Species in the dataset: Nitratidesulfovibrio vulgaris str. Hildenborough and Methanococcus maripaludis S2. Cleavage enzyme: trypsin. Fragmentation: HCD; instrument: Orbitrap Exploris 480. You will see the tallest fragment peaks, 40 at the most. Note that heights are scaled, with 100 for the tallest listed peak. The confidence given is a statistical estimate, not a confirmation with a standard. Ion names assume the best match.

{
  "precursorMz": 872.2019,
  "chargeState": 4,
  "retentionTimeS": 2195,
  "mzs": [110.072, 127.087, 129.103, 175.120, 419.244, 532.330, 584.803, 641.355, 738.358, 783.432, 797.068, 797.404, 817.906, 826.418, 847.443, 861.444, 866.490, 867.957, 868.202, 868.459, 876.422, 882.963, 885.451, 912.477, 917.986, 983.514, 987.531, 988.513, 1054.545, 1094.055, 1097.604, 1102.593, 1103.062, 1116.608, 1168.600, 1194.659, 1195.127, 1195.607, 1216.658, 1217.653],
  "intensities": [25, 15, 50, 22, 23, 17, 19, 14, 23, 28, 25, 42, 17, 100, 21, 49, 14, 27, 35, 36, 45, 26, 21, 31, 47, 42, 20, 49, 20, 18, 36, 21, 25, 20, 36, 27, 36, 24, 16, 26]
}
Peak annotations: 110.072 Imm-H, 175.120 y1, 419.244 y3, 532.330 y4, 584.803 y10²⁺, 738.358 internal PFDHQI, 783.432 y6, 797.068 y21³⁺, 797.404 b13²⁺, 817.906 y15-NH3²⁺, 826.418 y15²⁺, 861.444 b14²⁺, 882.963 y16²⁺, 885.451 b7, 912.477 y7, 917.986 b15²⁺, 983.514 y8, 1054.545 y9, 1094.055 b19-H2O²⁺, 1097.604 b9, 1103.062 b19²⁺, 1168.600 y10, 1194.659 b10
First choice: VWDNEKIVIPFDHQIPADSINAAENHILMR [almost certain]
Mods: none; Chemical formula: C156H241N43O46S; Error: +6.4 ppm; Intensity explained: 60%; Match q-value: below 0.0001; Neutral mass: 3484.778 Da; Stretches of unproven order: V1-I7, V8-I9, F11-H13, P16-S19, N25-H26, L28-M29